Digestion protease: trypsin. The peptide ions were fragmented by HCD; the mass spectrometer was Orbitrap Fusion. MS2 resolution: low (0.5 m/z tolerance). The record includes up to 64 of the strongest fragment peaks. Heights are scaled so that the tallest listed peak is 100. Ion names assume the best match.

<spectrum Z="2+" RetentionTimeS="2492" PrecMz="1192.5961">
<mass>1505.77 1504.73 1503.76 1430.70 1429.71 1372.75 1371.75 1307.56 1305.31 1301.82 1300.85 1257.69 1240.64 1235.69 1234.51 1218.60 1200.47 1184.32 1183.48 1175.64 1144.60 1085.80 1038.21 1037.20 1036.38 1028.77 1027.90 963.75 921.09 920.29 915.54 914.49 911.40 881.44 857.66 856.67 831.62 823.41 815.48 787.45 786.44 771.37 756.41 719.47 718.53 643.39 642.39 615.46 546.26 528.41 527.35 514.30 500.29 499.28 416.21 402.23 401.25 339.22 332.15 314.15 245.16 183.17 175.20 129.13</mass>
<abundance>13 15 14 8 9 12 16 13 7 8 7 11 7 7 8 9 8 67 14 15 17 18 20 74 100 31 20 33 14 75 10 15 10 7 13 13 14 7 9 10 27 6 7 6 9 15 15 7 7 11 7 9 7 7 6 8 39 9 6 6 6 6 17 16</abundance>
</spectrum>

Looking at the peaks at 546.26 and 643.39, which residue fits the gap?
For a gap of 97.13, the match is proline (P), with residue mass 97.05.

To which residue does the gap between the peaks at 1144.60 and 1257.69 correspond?
Peak-to-peak difference 113.09; matches leucine or isoleucine (L/I), residue mass 113.08.

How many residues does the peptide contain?
21 amino acid residues.

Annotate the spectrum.
175.20 -> y1 +R, 401.25 -> y3 +PE, 514.30 -> y4 +L, 615.46 -> y5 +T, 786.44 -> y7 +GN, 914.49 -> y8 +K, 1144.60 -> y10 +TE, 1257.69 -> y11 +L, 1371.75 -> y12 +N, 920.29 -> y16++, 963.75 -> y17++ +S, 1085.80 -> y19++ +DE, 546.26 -> b5, 643.39 -> b6 +P, 756.41 -> b7 +I, 1183.48 -> precursor-H2O++, 402.23 -> y3 isotope, 787.45 -> y7 isotope, 915.54 -> y8 isotope, 1372.75 -> y12 isotope

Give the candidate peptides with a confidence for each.
LTDESPIQENLTEKGNTLPER (confidence 99%)